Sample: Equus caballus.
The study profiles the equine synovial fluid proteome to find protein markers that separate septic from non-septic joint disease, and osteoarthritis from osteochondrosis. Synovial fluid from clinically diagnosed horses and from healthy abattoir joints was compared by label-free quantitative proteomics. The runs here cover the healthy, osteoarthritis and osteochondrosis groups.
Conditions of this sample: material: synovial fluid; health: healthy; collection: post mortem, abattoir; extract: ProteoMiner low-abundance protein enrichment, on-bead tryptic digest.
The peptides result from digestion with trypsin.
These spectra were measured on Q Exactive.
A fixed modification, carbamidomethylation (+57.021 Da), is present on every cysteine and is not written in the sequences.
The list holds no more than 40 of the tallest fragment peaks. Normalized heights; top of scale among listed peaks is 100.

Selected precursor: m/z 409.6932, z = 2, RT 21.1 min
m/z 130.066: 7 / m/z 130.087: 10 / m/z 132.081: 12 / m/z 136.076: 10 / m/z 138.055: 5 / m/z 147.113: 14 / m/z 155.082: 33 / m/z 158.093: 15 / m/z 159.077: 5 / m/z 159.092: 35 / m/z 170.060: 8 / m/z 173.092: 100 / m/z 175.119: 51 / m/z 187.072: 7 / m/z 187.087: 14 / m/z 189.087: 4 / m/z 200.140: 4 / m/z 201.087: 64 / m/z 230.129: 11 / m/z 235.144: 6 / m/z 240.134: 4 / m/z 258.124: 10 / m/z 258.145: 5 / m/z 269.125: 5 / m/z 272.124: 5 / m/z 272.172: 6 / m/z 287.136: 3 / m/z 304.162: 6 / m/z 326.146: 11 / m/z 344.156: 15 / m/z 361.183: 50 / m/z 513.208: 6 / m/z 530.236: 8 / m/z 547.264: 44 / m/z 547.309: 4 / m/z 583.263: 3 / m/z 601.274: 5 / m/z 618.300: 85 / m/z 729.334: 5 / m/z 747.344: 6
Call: AEAWGER
Chance of being right: 99%
Also possible: n/a
Calculated monoisotopic mass: 817.3719 Da
Backbone bonds with an ion: 6 of 6
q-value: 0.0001
Protein match: Apolipoprotein E (APOE, F6VBP9)
Position in protein: 218-224
Taxon: Equus caballus
Order not shown by the fragments: none
Matched peaks: 175.119 -> y(1), 304.162 -> y(2), 361.183 -> y(3), 547.264 -> y(4), 618.300 -> y(5), 747.344 -> y(6), 201.087 -> b(2), 272.124 -> b(3), 158.093 -> y(1)-17, 287.136 -> y(2)-17, 344.156 -> y(3)-17, 530.236 -> y(4)-17, 601.274 -> y(5)-17, 729.334 -> y(6)-18, 173.092 -> a(2), 159.077 -> int GE-28, 187.072 -> int GE, 230.129 -> int AW-28, 258.124 -> int AW, 159.092 -> imm W